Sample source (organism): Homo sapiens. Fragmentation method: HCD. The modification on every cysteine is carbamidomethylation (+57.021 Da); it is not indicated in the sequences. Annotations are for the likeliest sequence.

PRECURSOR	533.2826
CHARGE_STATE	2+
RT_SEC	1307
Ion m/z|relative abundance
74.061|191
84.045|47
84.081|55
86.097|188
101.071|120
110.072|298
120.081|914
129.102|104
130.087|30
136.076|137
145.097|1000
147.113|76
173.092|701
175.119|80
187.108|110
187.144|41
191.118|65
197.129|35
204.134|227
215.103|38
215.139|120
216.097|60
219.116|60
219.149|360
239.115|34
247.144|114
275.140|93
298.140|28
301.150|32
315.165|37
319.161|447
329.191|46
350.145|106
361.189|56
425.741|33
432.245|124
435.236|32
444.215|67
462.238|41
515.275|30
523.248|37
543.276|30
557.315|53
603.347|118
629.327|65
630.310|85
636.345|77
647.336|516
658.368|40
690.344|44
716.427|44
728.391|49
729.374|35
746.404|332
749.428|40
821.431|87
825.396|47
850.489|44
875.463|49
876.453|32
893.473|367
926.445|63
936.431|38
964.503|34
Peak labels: y1 +K (147.113); y2 +G (204.134); y3 +N(+0.98) (319.161); y4 +L (432.245); y6 +NT (647.336); y7 +V (746.404); y8 +F (893.473); y9 +A (964.503); b2 +TA (173.092); y1-H2O (129.102); y1-NH3 (130.087); y2-NH3 (187.108); y3-H2O (301.150); y6-H2O (629.327); y6-NH3 (630.310); y6-H2O++ (315.165); y7-H2O (728.391); y7-NH3 (729.374); y8-H2O (875.463); y8-NH3 (876.453); a1 (74.061); a2 (145.097); int TL-CO (187.144); int TL-H2O (197.129); int TL (215.139); int NT (216.097); int FV-CO (219.149); int FV (247.144); int FVN (361.189); int FVNT (462.238); Imm-K-NH3 (84.081); Imm-L/I (86.097); Imm-F (120.081)
Peptide call: TAFVNTLN(+0.98)GK
Estimated probability: 0.99
Also possible: nothing close
Modified residues: deamidation on N8
Chemical formula: C47H76N12O16
Calculated mass: 1064.5502 Da
Precursor mass error: +0.4 ppm
Bonds covered: 8 of 9
Observed mass: 1064.551 Da
Order not shown by the fragments: N5-T6